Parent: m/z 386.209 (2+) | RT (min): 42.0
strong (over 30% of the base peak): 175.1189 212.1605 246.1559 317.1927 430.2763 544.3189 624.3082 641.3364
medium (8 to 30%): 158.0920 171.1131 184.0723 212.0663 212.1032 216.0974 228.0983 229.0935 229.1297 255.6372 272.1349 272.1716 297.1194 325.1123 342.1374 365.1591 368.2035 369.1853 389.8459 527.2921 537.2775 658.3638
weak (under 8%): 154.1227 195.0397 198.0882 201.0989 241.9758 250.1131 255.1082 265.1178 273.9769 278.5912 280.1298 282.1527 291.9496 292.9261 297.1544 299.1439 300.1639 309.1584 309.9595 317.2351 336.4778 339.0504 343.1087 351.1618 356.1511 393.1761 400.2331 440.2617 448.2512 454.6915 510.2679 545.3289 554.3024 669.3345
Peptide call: (ac)-ANNLAAR (0.99)
Modifications: acetylation on the N-terminus
Calculated mass: 770.4035 Da
Intensity explained: 51%
Backbone bonds with an ion: 6 of 6
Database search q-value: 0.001
Species: Chlamydomonas reinhardtii
Precursor neutral mass: 770.403 Da
Assigned peaks: 175.1189 (y1); 246.1559 (y2); 317.1927 (y3); 430.2763 (y4); 544.3189 (y5); 658.3638 (y6); 228.0983 (b2); 342.1374 (b3); 158.0920 (y1-NH3); 229.1297 (y2-NH3); 300.1639 (y3-NH3); 527.2921 (y5-NH3); 641.3364 (y6-NH3); 325.1123 (b3-NH3); 201.0989 (NN-CO internal); 229.0935 (NN internal)

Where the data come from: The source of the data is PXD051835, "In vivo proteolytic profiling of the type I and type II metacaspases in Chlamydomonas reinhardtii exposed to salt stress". The sample derives from Chlamydomonas reinhardtii. Recorded for this sample: material: cells; extract: N-terminal peptides enriched by strong cation exchange; mix: wild type (light label) and metacaspase mutant (heavy label). The enzyme used for digestion was trypsin. Acquired on Q Exactive HF with HCD.